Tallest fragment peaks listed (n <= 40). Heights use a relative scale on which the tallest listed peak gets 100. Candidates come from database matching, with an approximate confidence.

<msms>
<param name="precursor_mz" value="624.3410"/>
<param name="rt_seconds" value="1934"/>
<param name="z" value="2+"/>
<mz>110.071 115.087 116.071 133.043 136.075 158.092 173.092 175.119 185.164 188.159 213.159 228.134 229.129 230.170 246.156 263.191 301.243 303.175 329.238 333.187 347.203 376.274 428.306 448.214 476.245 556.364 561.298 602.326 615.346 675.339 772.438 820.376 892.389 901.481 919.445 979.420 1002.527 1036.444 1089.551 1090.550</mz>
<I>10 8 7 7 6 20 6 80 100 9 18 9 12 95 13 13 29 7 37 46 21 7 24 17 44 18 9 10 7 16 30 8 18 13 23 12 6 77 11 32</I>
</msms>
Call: (tmt)-VVQTDETAR (confidence 99%)
PTMs: a TMT 6/10/11-plex tag on the N-terminus
Molecular formula: C49[13C]4H91N14[15N]O19
Calculated mass: 1246.6720 Da
Share of listed intensity explained: 52%
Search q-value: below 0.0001
Protein's organism: Mus musculus
Order taken from the database: T4-D5
Ions assigned: y1 175.119, y2 246.156, y3 347.203, y4 476.245, y7 820.376, y8 919.445, b1 329.238, b2 428.306, b3 556.364, b5 772.438, b6 901.481, b7 1002.527, y1-NH3 158.092, y2-NH3 229.129, a1 301.243, internal TA 173.092, internal VQ 228.134, whole tag 230.170

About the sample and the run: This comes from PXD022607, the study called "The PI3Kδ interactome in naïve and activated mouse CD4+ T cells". The sample was taken from Mus musculus. Recorded for this sample: material: CD4+ T cell blasts; extract: streptavidin affinity purification; mixed: p110δ-AviTag vs control pull-down, unstimulated vs TCR-stimulated. Digestion: trypsin. Which instrument and fragmentation? Q Exactive Plus and HCD.